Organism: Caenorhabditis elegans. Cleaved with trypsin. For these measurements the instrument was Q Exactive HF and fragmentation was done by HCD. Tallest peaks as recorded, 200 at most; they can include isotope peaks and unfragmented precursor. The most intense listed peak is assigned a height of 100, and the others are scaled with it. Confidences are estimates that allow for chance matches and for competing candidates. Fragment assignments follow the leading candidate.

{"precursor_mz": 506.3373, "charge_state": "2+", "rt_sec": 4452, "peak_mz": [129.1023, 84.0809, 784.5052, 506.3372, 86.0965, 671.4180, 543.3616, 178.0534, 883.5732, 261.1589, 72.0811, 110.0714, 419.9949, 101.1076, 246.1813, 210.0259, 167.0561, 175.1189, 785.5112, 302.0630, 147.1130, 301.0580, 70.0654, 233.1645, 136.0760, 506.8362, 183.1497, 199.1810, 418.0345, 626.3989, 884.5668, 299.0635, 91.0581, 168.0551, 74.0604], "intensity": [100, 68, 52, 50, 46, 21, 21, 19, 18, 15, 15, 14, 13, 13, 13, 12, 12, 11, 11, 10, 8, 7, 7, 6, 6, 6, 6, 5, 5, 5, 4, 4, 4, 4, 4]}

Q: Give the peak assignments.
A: [(175.1189, "y1 +R"), (543.3616, "y5"), (671.4180, "y6 +Q"), (784.5052, "y7 +L"), (883.5732, "y8 +V"), (101.1076, "a1"), (506.3372, "parent^2+"), (72.0811, "Imm-V"), (84.0809, "Imm-K-17"), (86.0965, "Imm-L/I"), (506.8362, "parent^2+ iso1"), (785.5112, "y7 iso1")]

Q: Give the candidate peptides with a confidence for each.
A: KVLQGVVIR
Match confidence: almost certain

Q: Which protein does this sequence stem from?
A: Large ribosomal subunit protein uL14 (rpl-23, P48158), residues 75 to 83.

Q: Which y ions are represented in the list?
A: y1, y5, y6, y7 and y8.